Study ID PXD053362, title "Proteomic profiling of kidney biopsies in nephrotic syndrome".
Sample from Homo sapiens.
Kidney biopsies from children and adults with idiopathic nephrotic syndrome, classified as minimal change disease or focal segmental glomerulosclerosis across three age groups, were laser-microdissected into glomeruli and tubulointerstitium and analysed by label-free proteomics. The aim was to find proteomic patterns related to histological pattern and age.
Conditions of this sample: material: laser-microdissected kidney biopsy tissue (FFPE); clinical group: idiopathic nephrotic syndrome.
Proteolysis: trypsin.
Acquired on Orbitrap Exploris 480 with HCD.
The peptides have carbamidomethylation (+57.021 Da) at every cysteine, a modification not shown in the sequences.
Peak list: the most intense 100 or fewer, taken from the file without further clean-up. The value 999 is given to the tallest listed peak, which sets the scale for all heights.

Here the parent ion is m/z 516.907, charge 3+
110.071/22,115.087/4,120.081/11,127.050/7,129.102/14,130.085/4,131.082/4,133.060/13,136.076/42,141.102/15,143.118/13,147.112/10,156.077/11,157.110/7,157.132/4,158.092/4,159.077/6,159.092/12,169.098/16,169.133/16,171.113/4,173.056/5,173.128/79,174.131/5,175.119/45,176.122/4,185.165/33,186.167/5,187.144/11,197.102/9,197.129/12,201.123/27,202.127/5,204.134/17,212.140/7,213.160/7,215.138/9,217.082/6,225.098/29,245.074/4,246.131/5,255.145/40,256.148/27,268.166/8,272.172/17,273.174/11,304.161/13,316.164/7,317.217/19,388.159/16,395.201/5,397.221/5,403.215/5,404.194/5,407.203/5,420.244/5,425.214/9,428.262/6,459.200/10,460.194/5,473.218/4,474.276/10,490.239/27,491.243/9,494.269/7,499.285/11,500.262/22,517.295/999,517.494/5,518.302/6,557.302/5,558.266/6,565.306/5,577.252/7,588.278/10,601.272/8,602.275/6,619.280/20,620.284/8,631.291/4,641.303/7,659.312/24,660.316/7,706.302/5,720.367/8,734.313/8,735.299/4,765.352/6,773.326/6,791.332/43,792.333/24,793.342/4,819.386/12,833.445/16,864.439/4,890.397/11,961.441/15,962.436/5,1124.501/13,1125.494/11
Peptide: TVSHYAVGDEWER
Match probability: 99%
Mods: none
Matched intensity: 29%
Source protein: Fibronectin (FN1, P02751)
Residues: 2302-2314
Order not shown by the fragments: T1-V2
What each peak is: 175.119 -> y1, 304.161 -> y2, 490.239 -> y3, 619.280 -> y4, 734.313 -> y5, 791.332 -> y6, 890.397 -> y7, 961.441 -> y8, 1124.501 -> y9, 631.291 -> y10++, 201.123 -> b2, 425.214 -> b4, 588.278 -> b5, 659.312 -> b6, 157.110 -> y1-H2O, 158.092 -> y1-NH3, 473.218 -> y3-NH3, 601.272 -> y4-H2O, 773.326 -> y6-H2O, 407.203 -> b4-H2O, 641.303 -> b6-H2O, 173.128 -> a2, 397.221 -> a4, 143.118 -> internal AV-CO, 171.113 -> internal AV, 173.056 -> internal GD, 197.102 -> internal SH-CO, 225.098 -> internal SH, 388.159 -> internal SHY, 459.200 -> internal SHYA, 110.071 -> Imm-H, 136.076 -> Imm-Y, 159.092 -> Imm-W, 174.131 -> a2 iso1, 176.122 -> y1 iso1, 202.127 -> b2 iso1, 491.243 -> y3 iso1, 602.275 -> y4-H2O iso1, 620.284 -> y4 iso1, 660.316 -> b6 iso1, 792.333 -> y6 iso1, 793.342 -> y6 iso2, 962.436 -> y8 iso1